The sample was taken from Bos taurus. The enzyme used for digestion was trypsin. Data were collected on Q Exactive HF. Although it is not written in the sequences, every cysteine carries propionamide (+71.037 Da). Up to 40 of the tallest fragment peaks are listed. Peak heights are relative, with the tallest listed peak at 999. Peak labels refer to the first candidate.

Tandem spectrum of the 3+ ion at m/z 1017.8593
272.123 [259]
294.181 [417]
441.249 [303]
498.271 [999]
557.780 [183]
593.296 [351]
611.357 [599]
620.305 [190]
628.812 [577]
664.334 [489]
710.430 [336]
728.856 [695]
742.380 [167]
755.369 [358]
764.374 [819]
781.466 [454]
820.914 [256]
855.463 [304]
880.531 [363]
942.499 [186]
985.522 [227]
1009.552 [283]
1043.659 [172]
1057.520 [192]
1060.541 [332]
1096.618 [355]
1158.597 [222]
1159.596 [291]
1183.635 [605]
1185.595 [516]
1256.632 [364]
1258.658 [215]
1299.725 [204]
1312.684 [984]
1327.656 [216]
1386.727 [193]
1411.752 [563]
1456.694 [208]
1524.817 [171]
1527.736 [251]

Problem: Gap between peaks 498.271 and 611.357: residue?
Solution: The spacing of 113.086 matches leucine or isoleucine (L/I), whose residue mass is 113.084.

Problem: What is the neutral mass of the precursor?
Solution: 3050.556 Da, where the mass equals 3 times (m/z − 1.00728).

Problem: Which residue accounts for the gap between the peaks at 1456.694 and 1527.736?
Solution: Difference 71.042, in line with alanine (A) (residue mass 71.037).

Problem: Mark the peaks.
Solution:
y2: 294.181
y3: 441.249
y4: 498.271
y5: 611.357
y6: 710.430
y7: 781.466
y8: 880.531
y9: 1009.552
y10: 1096.618
y11: 1183.635
y12: 1312.684
y13: 1411.752
y14: 1524.817
b8: 742.380
b9: 855.463
b10: 942.499
b11: 1057.520
b12 2+: 557.780
b13: 1185.595
b13 2+: 593.296
b14: 1256.632
b14 2+: 628.812
b15: 1327.656
b15 2+: 664.334
b16: 1456.694
b16 2+: 728.856
b17: 1527.736
b17 2+: 764.374
b18 2+: 820.914
b14-NH3 2+: 620.305
b17-H2O 2+: 755.369
int(AAE): 272.123

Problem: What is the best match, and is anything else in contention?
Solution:
1. RTGPAASTLSDGAAAEALVESSEVAVIGFFK	very high, 99%

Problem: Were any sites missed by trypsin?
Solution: 1 in total, after R1.

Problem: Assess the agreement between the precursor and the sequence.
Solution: Calculated m/z 1017.8593 implies an error of 0.0 ppm.